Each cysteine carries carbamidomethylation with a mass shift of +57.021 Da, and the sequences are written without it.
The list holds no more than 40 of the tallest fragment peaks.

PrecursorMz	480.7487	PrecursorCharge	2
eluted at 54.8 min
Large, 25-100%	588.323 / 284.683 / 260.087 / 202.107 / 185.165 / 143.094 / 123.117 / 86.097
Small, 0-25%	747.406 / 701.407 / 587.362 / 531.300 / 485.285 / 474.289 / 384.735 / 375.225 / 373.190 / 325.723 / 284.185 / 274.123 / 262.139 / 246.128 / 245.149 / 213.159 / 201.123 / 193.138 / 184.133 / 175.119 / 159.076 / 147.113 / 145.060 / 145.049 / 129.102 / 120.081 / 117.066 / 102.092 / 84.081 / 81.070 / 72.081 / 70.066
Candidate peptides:
1) SGDIGGLWR 0.99
Mods: none | Mass error: +0.4 ppm | Source protein: Flavin-containing monooxygenase 5 (Fmo5, P97872) | Measured neutral mass: 959.483 Da | Order not shown by the fragments: S1-G2, G6-W8
Fragment assignments: 86.097 (immonium L/I); 117.066 (a2+); 145.060 (b2+); 175.119 (y1+); 260.087 (b3+); 531.300 (y4+); 588.323 (y5+); 701.407 (y6+)

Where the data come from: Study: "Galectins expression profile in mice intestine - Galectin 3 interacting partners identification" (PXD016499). The sample was sourced from Mus musculus. Jejunum enterocyte lysates (Triton X-100/NP40); lactose-agarose pull-down with on-bead trypsin/LysC digestion, or Gal3-His Ni-NTA pull-down, SDS-PAGE band, in-gel digestion, StageTip desalting; nanoLC-MS/MS on Q Exactive HF-X or Orbitrap Fusion. Conditions of this sample: strain: C57BL/6; material: jejunum enterocytes. Protease for the digest: trypsin. Frag. method: HCD.